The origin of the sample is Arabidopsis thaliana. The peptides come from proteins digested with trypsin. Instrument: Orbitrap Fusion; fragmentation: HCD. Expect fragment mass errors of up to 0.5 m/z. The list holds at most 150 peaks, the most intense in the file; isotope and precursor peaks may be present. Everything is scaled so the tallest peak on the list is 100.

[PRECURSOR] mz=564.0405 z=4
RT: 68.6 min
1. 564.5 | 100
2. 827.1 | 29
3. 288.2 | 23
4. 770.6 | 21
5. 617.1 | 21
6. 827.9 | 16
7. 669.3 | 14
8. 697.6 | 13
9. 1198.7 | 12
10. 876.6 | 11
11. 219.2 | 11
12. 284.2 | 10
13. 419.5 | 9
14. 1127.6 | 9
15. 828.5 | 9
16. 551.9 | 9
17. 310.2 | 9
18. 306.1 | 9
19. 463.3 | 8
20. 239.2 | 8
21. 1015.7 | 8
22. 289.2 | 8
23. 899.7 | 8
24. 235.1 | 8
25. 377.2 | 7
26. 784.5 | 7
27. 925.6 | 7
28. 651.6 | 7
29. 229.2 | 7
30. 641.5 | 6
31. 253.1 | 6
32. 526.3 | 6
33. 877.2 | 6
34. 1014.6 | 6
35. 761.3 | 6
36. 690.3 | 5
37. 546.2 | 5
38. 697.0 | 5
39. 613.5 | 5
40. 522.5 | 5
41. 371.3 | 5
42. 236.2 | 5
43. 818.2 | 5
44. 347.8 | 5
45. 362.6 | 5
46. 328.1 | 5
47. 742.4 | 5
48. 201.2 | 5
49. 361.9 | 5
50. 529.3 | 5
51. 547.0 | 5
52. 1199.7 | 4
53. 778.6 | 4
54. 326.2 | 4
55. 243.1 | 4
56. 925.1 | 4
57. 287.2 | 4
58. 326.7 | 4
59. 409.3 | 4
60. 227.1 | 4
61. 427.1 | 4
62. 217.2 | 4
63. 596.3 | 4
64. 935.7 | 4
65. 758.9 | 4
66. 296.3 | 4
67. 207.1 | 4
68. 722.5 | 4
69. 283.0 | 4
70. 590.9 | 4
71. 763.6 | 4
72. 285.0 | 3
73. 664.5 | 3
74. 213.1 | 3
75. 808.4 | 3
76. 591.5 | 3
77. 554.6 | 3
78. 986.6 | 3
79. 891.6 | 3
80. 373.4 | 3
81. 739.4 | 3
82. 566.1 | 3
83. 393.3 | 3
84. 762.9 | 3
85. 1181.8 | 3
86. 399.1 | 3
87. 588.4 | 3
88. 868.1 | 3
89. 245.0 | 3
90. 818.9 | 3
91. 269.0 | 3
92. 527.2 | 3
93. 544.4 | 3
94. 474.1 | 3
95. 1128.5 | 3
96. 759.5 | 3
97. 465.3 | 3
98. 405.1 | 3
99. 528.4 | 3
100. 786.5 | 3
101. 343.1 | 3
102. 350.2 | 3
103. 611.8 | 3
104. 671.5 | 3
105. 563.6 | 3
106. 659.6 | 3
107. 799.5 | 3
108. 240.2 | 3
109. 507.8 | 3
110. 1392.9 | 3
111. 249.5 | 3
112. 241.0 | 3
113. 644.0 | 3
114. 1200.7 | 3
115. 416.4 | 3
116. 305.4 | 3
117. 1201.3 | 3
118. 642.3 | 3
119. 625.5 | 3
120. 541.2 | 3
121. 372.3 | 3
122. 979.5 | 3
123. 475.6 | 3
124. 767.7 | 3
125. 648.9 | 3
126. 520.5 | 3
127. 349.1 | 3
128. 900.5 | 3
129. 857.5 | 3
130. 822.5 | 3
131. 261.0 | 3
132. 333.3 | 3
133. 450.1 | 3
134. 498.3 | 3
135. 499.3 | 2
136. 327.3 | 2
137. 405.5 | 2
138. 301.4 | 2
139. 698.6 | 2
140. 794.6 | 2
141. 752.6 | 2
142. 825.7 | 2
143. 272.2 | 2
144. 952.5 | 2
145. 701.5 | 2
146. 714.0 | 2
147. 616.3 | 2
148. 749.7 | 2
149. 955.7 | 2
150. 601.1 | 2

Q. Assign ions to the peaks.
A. 253.1 y2+, 409.3 y3+, 522.5 y4+, 669.3 y5+, 784.5 y6+, 1014.6 y8+, 1127.6 y9+, 1198.7 y10+, 697.0 y12++, 770.6 y13++, 827.1 y14++, 551.9 y14+++, 876.6 y15++, 925.1 y16++, 617.1 y16+++, 306.1 b3+, 601.1 b6+, 528.4 b10++, 288.2 b3-H2O+, 1128.5 y9+ iso1, 1199.7 y10+ iso1

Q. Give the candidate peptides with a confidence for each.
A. ASFVPVLFGHALDDDFIRPH, probability 0.99

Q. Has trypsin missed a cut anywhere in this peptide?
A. None.